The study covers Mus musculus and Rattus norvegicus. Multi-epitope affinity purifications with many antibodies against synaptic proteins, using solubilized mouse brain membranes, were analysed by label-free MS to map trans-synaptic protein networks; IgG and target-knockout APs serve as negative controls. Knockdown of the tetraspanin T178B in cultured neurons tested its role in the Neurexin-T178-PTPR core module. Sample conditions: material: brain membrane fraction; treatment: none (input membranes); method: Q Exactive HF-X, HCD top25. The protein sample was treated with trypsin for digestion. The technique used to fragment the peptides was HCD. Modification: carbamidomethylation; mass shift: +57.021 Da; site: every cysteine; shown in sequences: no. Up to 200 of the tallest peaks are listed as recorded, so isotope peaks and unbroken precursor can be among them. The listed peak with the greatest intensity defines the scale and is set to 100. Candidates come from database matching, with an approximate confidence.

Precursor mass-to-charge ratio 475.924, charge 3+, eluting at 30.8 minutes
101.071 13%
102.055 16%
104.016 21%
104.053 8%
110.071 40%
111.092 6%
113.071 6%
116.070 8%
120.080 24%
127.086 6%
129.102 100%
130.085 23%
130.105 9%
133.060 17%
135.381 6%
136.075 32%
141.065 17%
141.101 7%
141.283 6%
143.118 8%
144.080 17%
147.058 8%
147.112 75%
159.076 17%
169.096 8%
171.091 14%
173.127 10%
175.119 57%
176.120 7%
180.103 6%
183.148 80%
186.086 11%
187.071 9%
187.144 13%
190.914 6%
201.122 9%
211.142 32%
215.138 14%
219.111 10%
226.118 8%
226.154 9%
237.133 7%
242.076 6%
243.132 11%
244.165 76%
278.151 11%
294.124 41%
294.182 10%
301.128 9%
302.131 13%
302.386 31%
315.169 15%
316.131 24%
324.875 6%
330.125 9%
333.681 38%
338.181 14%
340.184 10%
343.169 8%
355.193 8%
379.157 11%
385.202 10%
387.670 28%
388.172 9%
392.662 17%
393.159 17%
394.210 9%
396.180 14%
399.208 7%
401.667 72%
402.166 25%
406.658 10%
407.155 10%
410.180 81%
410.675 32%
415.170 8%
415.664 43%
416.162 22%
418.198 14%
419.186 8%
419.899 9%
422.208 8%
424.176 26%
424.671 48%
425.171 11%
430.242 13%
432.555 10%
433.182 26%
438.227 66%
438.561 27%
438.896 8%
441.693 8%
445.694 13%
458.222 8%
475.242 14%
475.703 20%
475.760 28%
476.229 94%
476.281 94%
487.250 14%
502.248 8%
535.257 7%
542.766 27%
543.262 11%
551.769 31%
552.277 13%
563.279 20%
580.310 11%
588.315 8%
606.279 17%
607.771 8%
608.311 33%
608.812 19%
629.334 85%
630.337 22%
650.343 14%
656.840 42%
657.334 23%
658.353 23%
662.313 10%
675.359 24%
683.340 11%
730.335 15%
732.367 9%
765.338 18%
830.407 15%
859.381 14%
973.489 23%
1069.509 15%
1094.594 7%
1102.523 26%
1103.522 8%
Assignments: 101.071: immonium Q; 102.055: immonium E; 129.102: y1-H2O; 130.085: y1-NH3; 130.105: y1-H2O 13C; 147.112: y1; 183.148: a2; 211.142: b2; 226.154: y2-H2O; 244.165: y2; 340.184: internal PIE; 355.193: y3-H2O; 438.227: y11^3; 438.561: y11^3 13C; 438.896: y11^3 13C2; 458.222: internal IESQ; 487.250: y8^2; 502.248: y4; 542.766: y9-H2O^2; 543.262: y9-H2O^2 13C; 551.769: y9^2; 552.277: y9^2 13C; 608.311: y10^2; 608.812: y10^2 13C; 650.343: b6-H2O; 656.840: y11^2; 657.334: y11^2 13C; 683.340: internal PIESQQ; 973.489: y8; 1102.523: y9; 1103.522: y9 13C
Putative peptide: IPIESQQKEEPK - very strong, 99%
Molecular formula: C62H104N16O22
Theoretical neutral mass: 1424.7511 Da
Explained intensity: 31%
Bond coverage: 7 of 11
Order not shown by the fragments: S5-K8